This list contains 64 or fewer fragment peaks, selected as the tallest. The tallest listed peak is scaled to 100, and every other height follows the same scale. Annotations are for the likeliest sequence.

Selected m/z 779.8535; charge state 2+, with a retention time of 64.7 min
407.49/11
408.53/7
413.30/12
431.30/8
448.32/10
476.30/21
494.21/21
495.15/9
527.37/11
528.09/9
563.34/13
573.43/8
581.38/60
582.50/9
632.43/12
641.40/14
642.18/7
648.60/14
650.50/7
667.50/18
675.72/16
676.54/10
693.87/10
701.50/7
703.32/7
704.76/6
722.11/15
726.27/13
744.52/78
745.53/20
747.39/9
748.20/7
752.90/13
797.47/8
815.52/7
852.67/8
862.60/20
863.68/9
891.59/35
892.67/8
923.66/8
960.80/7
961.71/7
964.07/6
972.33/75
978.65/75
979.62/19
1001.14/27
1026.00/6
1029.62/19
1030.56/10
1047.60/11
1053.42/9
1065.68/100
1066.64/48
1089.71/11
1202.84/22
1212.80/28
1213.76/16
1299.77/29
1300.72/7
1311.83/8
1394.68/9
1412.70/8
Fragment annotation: {"y3+ +FIK": 407.49, "y6+ +YSS": 744.52, "y7+ +F": 891.59, "y8+ +S": 978.65, "y9+ +S": 1065.68, "y10+ +F": 1212.80, "b8+": 815.52, "b13+": 1412.70, "y8-NH3+": 961.71, "b5-H2O+": 476.30, "b6-H2O+": 563.34, "b8-H2O+": 797.47, "b13-H2O+": 1394.68, "b5+ or y4+": 494.21, "b6+ or y5+": 581.38, "b10-H2O+ or y9-H2O+": 1047.60, "y11+ or b12+": 1299.77, "y6+ M+1": 745.53, "y7+ M+1": 892.67, "y8+ M+1": 979.62, "y9+ M+1": 1066.64, "y10+ M+1": 1213.76}
Putative peptide: DGSSFSSFYSSFIK
Confidence: 99%
Close rivals: -
Formula: C72H99N15O24; Theoretical neutral mass: 1557.6987 Da; Mass error: -4.0 ppm; Share of listed intensity explained: 55%; Bonds covered: 7 of 13; Specificity: one end was not made by the enzyme; Stretches of unproven order: D1-S4, Y9-S11, F12-I13

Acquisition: organism=Drosophila melanogaster. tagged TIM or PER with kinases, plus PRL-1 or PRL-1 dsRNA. Recorded for this sample: strain: S2; material: cells, immunoprecipitated gel band. Protease: trypsin. Note that the data were acquired on LTQ Orbitrap Elite with CID fragmentation. MS2 resolution: low (0.5 m/z tolerance).